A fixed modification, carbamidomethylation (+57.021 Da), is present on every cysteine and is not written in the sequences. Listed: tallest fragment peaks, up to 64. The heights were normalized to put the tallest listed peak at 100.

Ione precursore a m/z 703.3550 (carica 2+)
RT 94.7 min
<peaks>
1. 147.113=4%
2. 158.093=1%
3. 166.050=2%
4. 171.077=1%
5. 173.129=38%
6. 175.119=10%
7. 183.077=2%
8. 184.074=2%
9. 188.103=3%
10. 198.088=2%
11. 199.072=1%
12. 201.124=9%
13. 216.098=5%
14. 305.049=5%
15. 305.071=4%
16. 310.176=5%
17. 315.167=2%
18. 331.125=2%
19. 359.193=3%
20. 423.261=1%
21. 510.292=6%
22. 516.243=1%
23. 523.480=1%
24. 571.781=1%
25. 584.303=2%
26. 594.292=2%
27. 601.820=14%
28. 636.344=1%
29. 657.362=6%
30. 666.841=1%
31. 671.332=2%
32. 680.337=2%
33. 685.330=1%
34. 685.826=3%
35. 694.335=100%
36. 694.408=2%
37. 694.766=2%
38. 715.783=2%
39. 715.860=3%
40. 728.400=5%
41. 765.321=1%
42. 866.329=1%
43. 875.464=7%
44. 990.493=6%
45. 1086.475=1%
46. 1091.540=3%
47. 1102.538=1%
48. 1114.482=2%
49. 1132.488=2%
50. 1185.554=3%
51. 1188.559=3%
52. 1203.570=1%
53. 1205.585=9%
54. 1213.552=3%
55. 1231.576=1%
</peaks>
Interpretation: SINTDFAFSLYK (99%)
Formula: C66H96N14O20 | Cleavages seen: 10 of 11 | Neutral mass: 1404.695 Da
Interpreted peaks:
<peaks>
1. 147.113=4% y1
2. 158.093=1% unassigned
3. 166.050=2% unassigned
4. 171.077=1% unassigned
5. 173.129=38% a2
6. 175.119=10% unassigned
7. 183.077=2% unassigned
8. 184.074=2% unassigned
9. 188.103=3% NT-CO internal
10. 198.088=2% NT-H2O internal
11. 199.072=1% unassigned
12. 201.124=9% b2
13. 216.098=5% NT internal
14. 305.049=5% unassigned
15. 305.071=4% unassigned
16. 310.176=5% y2
17. 315.167=2% b3
18. 331.125=2% NTD internal
19. 359.193=3% unassigned
20. 423.261=1% y3
21. 510.292=6% y4
22. 516.243=1% unassigned
23. 523.480=1% unassigned
24. 571.781=1% unassigned
25. 584.303=2% unassigned
26. 594.292=2% y10-H2O 2+
27. 601.820=14% unassigned
28. 636.344=1% unassigned
29. 657.362=6% y5
30. 666.841=1% unassigned
31. 671.332=2% unassigned
32. 680.337=2% unassigned
33. 685.330=1% unassigned
34. 685.826=3% unassigned
35. 694.335=100% unassigned
36. 694.408=2% unassigned
37. 694.766=2% unassigned
38. 715.783=2% unassigned
39. 715.860=3% unassigned
40. 728.400=5% y6
41. 765.321=1% unassigned
42. 866.329=1% unassigned
43. 875.464=7% y7
44. 990.493=6% y8
45. 1086.475=1% unassigned
46. 1091.540=3% y9
47. 1102.538=1% unassigned
48. 1114.482=2% unassigned
49. 1132.488=2% unassigned
50. 1185.554=3% unassigned
51. 1188.559=3% y10-NH3
52. 1203.570=1% unassigned
53. 1205.585=9% y10
54. 1213.552=3% unassigned
55. 1231.576=1% unassigned
</peaks>

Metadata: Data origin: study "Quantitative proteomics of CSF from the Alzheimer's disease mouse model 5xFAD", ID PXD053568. The sample was taken from Mus musculus. Protein cleavage by trypsin. Peptides were fragmented with HCD and the spectra were recorded on Q Exactive HF.